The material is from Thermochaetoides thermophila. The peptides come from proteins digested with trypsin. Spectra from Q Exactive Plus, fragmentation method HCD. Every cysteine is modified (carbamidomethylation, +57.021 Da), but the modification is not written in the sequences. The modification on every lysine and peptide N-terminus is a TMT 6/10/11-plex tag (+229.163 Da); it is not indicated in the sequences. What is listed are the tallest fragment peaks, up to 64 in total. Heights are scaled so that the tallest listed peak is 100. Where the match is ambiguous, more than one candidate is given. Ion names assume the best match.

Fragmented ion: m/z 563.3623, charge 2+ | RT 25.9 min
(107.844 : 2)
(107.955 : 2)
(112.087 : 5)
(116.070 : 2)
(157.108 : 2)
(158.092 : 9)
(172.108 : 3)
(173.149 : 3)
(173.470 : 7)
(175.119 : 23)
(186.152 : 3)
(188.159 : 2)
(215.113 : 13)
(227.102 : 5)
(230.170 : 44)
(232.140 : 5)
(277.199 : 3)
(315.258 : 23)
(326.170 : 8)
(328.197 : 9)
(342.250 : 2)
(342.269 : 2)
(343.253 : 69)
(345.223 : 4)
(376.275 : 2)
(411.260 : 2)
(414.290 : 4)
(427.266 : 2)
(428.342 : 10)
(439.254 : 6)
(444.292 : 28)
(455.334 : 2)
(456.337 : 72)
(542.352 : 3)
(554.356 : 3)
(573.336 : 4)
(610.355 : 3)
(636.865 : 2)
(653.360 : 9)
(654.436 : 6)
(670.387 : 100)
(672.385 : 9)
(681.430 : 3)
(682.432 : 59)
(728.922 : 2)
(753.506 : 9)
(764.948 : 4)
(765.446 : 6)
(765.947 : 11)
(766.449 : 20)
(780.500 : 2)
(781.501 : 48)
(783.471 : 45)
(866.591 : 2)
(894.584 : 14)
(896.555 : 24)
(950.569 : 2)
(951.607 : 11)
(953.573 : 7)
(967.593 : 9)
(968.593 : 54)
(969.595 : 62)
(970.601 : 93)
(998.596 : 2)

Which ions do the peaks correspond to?
175.119,y1 +R
232.140,y2 +G
345.223,y3 +I
444.292,y4 +V
573.336,y5 +E
670.387,y6 +P
783.471,y7 +I
343.253,b1 +L
456.337,b2 +I
682.432,b4 +PE
781.501,b5 +V
894.584,b6 +I
951.607,b7 +G
157.108,y1-H2O
158.092,y1-NH3
215.113,y2-NH3
328.197,y3-NH3
427.266,y4-NH3
653.360,y6-NH3
766.449,y7-NH3
315.258,a1
428.342,a2
654.436,a4
753.506,a5
866.591,a6
554.356,prec-H2O++
227.102,internal-PE
326.170,internal-PEV
439.254,internal-IPEV
112.087,imm. R-NH3
230.170,cleaved tag

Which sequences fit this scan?
#1 LIPEVIGR (confidence 0.99)

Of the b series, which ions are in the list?
b1, b2, b4, b5, b6 and b7.